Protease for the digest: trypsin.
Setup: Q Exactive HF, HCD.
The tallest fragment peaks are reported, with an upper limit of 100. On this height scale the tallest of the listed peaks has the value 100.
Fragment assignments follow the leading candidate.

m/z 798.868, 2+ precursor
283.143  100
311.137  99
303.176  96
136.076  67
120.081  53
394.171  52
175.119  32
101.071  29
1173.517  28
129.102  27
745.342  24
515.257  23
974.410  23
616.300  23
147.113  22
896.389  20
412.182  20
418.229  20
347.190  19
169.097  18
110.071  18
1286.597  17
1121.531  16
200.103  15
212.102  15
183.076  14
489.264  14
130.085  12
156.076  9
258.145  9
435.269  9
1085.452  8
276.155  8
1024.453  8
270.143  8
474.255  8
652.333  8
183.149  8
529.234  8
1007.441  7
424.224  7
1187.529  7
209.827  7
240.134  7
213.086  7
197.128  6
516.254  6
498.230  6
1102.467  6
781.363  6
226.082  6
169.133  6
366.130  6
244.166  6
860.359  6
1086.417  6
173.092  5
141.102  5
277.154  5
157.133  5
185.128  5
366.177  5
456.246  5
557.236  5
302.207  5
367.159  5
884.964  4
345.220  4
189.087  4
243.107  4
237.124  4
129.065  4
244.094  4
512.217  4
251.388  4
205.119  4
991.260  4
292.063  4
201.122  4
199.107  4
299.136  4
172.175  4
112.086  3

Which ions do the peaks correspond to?
* 175.12 = y(1) +R
* 303.18 = y(2) +Q
* 515.26 = y(4) +PD
* 616.30 = y(5) +T
* 745.34 = y(6) +E
* 860.36 = y(7) +D
* 974.41 = y(8) +N
* 1102.47 = y(9) +Q
* 1173.52 = y(10) +A
* 1286.60 = y(11) +L
* 311.14 = b(2) +FY
* 424.22 = b(3) +L
* 498.23 = y(4)-17
* 1085.45 = y(9)-17
* 283.14 = a(2)
* 157.13 = internal-LA-28
* 185.13 = internal-LA
* 199.11 = internal-TP
* 200.10 = internal-AQ
* 213.09 = internal-PD
* 243.11 = internal-QN
* 277.15 = internal-YL
* 101.07 = imm. Q
* 112.09 = imm. R-17
* 120.08 = imm. F
* 136.08 = imm. Y

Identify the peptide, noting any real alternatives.
FYLAQNDETPDQR (99%)

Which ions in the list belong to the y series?
y1, y2, y4, y5, y6, y7, y8, y9, y10 and y11.